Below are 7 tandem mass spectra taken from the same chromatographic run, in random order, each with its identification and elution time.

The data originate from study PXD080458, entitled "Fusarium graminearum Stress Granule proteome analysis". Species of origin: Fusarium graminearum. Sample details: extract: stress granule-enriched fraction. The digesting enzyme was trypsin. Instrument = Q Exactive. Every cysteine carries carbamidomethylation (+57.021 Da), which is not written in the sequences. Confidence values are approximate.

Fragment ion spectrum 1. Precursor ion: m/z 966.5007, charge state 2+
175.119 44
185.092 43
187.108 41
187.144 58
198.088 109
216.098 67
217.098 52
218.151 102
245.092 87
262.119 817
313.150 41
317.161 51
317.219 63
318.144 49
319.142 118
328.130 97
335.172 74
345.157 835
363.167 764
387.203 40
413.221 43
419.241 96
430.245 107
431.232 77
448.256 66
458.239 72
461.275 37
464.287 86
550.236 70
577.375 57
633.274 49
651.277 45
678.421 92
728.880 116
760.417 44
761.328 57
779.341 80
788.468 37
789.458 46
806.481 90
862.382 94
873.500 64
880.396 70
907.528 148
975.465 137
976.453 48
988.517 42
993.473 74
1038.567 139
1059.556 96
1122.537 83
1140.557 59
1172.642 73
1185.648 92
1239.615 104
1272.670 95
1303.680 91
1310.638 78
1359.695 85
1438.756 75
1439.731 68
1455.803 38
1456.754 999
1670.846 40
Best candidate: FNTLPSSFMTQTLFVAK (99%)
Peak annotations:
* 218.151 = y2+
* 317.219 = y3+
* 464.287 = y4+
* 577.375 = y5+
* 678.421 = y6+
* 806.481 = y7+
* 907.528 = y8+
* 1038.567 = y9+
* 1272.670 = y11+
* 1359.695 = y12+
* 1456.754 = y13+
* 728.880 = y13++
* 262.119 = b2+
* 363.167 = b3+
* 788.468 = y7-H2O+
* 789.458 = y7-NH3+
* 1438.756 = y13-H2O+
* 1439.731 = y13-NH3+
* 245.092 = b2-NH3+
* 345.157 = b3-H2O+
* 458.239 = b4-H2O+
* 335.172 = a3+
* 185.092 = internal-PS
* 198.088 = internal-NT-H2O
* 216.098 = internal-NT
* 461.275 = internal-TLFV
* 550.236 = internal-PSSFM
RT: 63.5 min

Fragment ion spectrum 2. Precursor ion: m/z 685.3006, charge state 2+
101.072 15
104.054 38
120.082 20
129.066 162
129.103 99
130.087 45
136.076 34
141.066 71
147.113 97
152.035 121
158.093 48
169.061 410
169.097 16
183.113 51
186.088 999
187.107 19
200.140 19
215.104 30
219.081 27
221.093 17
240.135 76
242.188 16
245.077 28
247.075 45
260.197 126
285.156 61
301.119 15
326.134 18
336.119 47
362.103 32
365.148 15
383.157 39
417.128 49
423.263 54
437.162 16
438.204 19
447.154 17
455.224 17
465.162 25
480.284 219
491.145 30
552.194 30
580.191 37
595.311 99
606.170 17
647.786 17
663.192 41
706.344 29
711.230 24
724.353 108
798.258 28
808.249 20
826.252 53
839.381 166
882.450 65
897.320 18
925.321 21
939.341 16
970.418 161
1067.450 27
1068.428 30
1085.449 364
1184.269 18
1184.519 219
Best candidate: GQVDMDEDGYIK (99%)
Peak annotations:
* 147.113 = y1+
* 260.197 = y2+
* 423.263 = y3+
* 480.284 = y4+
* 595.311 = y5+
* 724.353 = y6+
* 839.381 = y7+
* 970.418 = y8+
* 1085.449 = y9+
* 1184.519 = y10+
* 186.088 = b2+
* 285.156 = b3+
* 129.103 = y1-H2O+
* 130.087 = y1-NH3+
* 242.188 = y2-H2O+
* 706.344 = y6-H2O+
* 1068.428 = y9-NH3+
* 647.786 = y11-H2O++
* 169.061 = b2-NH3+
* 383.157 = b4-NH3+
* 158.093 = a2+
* 187.107 = internal-VD-CO
* 215.104 = internal-VD
* 219.081 = internal-DM-CO
* 221.093 = internal-GY
* 245.077 = internal-DE
* 247.075 = internal-DM
* 336.119 = internal-DGY
* 362.103 = internal-DMD
* 417.128 = internal-DEDG
* 465.162 = internal-EDGY
* 491.145 = internal-DMDE
* 101.072 = Imm-Q
* 104.054 = Imm-M
* 136.076 = Imm-Y
RT: 31.2 min

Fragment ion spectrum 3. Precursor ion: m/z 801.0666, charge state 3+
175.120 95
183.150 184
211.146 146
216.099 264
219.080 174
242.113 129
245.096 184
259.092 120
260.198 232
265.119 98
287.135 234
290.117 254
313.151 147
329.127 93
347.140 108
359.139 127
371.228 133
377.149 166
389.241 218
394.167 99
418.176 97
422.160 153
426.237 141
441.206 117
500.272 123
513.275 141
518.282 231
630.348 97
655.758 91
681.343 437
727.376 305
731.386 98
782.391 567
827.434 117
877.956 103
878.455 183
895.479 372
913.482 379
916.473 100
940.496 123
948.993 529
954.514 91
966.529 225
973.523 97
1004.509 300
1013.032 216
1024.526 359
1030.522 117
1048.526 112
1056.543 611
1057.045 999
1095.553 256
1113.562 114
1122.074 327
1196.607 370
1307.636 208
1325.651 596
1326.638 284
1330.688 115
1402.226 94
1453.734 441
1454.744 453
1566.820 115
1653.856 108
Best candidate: SAMSQAATSIKETAELTYEELK (99%)
Peak annotations:
* 260.198 = y2+
* 389.241 = y3+
* 518.282 = y4+
* 681.343 = y5+
* 782.391 = y6+
* 895.479 = y7+
* 1024.526 = y8+
* 1095.553 = y9+
* 1196.607 = y10+
* 1325.651 = y11+
* 1453.734 = y12+
* 727.376 = y12++
* 1566.820 = y13+
* 1653.856 = y14+
* 827.434 = y14++
* 877.956 = y15++
* 913.482 = y16++
* 948.993 = y17++
* 1013.032 = y18++
* 1056.543 = y19++
* 1122.074 = y20++
* 290.117 = b3+
* 377.149 = b4+
* 371.228 = y3-H2O+
* 500.272 = y4-H2O+
* 878.455 = y7-NH3+
* 1307.636 = y11-H2O+
* 940.496 = y17-NH3++
* 1004.509 = y18-NH3++
* 1113.562 = y20-NH3++
* 359.139 = b4-H2O+
* 216.099 = internal-SQ
* 219.080 = internal-MS
* 259.092 = internal-EE
* 265.119 = internal-TY
* 287.135 = internal-SQA
* 329.127 = internal-MSQ-H2O
* 347.140 = internal-MSQ
* 418.176 = internal-AMSQ
* 422.160 = internal-YEE
* 1057.045 = y19++ iso1
* 1454.744 = y12+ iso1
RT: 61.3 min

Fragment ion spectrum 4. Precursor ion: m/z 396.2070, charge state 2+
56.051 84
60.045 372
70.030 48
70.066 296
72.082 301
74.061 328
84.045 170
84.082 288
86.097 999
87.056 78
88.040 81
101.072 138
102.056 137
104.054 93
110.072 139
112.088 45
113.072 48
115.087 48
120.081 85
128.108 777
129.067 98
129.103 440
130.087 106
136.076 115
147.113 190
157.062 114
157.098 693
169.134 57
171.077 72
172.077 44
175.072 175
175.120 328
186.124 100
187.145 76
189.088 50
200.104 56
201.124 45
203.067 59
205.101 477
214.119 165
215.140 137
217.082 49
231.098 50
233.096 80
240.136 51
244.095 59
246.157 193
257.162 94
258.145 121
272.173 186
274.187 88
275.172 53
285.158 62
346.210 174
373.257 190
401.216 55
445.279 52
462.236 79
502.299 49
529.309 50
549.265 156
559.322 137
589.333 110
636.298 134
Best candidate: TMNVAQK (99%)
Peak annotations:
* 147.113 = y1+
* 275.172 = y2+
* 346.210 = y3+
* 445.279 = y4+
* 559.322 = y5+
* 233.096 = b2+
* 129.103 = y1-H2O+
* 130.087 = y1-NH3+
* 257.162 = y2-H2O+
* 258.145 = y2-NH3+
* 74.061 = a1+
* 205.101 = a2+
* 285.158 = internal-NVA
* 72.082 = Imm-V
* 84.045 = Imm-Q-NH3
* 84.082 = Imm-K-NH3
* 87.056 = Imm-N
* 101.072 = Imm-Q
* 104.054 = Imm-M
RT: 12.8 min

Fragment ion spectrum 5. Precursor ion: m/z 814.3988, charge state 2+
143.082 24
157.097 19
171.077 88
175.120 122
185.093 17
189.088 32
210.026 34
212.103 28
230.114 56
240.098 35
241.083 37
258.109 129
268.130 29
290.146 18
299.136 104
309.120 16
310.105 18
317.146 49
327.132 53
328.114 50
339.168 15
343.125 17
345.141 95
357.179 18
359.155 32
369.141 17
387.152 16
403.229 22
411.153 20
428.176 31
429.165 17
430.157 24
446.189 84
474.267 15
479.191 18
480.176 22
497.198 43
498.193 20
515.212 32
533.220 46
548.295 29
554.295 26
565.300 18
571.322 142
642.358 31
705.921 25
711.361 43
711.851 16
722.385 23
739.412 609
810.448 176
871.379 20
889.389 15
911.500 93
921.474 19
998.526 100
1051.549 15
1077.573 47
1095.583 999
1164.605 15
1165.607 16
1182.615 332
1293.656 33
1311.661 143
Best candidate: STQESPSTAPAPALDR (99%)
Peak annotations:
* 175.120 = y1+
* 290.146 = y2+
* 403.229 = y3+
* 474.267 = y4+
* 571.322 = y5+
* 642.358 = y6+
* 739.412 = y7+
* 810.448 = y8+
* 911.500 = y9+
* 998.526 = y10+
* 1095.583 = y11+
* 548.295 = y11++
* 1182.615 = y12+
* 1311.661 = y13+
* 189.088 = b2+
* 317.146 = b3+
* 446.189 = b4+
* 533.220 = b5+
* 889.389 = b9+
* 554.295 = y5-NH3+
* 722.385 = y7-NH3+
* 1077.573 = y11-H2O+
* 1164.605 = y12-H2O+
* 1293.656 = y13-H2O+
* 711.361 = y14-H2O++
* 711.851 = y14-NH3++
* 171.077 = b2-H2O+
* 299.136 = b3-H2O+
* 428.176 = b4-H2O+
* 429.165 = b4-NH3+
* 515.212 = b5-H2O+
* 871.379 = b9-H2O+
* 157.097 = internal-SP-CO
* 185.093 = internal-SP
* 212.103 = internal-TQ-H2O
* 230.114 = internal-TQ
* 240.098 = internal-QE-H2O
* 258.109 = internal-QE
* 327.132 = internal-QES-H2O
* 345.141 = internal-QES
* 357.179 = internal-PSTA
* 359.155 = internal-TQE
* 565.300 = internal-PAPALD
* 1165.607 = y12-H2O+ iso1
RT: 25.7 min

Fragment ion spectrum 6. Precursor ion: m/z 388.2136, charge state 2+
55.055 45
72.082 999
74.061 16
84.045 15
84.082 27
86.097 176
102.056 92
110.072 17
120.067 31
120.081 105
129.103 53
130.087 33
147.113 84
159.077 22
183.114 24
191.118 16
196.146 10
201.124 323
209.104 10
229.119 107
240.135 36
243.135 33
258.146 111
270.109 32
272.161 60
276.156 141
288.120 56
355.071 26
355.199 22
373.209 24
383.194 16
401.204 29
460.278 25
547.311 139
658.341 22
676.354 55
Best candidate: VESAIEK (99%)
Peak annotations:
* 147.113 = y1+
* 276.156 = y2+
* 460.278 = y4+
* 547.311 = y5+
* 676.354 = y6+
* 229.119 = b2+
* 129.103 = y1-H2O+
* 130.087 = y1-NH3+
* 258.146 = y2-H2O+
* 658.341 = y6-H2O+
* 201.124 = a2+
* 159.077 = internal-SA
* 243.135 = internal-IE
* 270.109 = internal-ESA-H2O
* 272.161 = internal-SAI
* 288.120 = internal-ESA
* 401.204 = internal-ESAI
* 72.082 = Imm-V
* 84.045 = Imm-E-H2O
* 84.082 = Imm-K-NH3
* 86.097 = Imm-L/I
* 102.056 = Imm-E
RT: 13.4 min

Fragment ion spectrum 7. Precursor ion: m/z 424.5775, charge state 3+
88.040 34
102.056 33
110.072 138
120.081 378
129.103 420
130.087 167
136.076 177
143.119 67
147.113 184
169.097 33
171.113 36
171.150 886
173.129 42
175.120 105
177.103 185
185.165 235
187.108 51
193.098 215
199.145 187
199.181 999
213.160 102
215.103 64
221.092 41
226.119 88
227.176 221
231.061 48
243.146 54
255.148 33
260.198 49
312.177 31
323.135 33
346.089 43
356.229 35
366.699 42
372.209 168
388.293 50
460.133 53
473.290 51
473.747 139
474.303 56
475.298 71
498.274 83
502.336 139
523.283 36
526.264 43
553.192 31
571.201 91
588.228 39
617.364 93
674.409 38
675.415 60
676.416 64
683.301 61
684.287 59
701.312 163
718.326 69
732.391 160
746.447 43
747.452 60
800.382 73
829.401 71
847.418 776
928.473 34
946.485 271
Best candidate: LIVVDDDNKLK (99%)
Peak annotations:
* 147.113 = y1+
* 260.198 = y2+
* 388.293 = y3+
* 502.336 = y4+
* 617.364 = y5+
* 732.391 = y6+
* 366.699 = y6++
* 847.418 = y7+
* 946.485 = y8+
* 473.747 = y8++
* 523.283 = y9++
* 227.176 = b2+
* 129.103 = y1-H2O+
* 130.087 = y1-NH3+
* 829.401 = y7-H2O+
* 928.473 = y8-H2O+
* 199.181 = a2+
* 346.089 = internal-DDD
* 356.229 = internal-NKL
* 460.133 = internal-DDDN
* 88.040 = Imm-D
RT: 30.8 min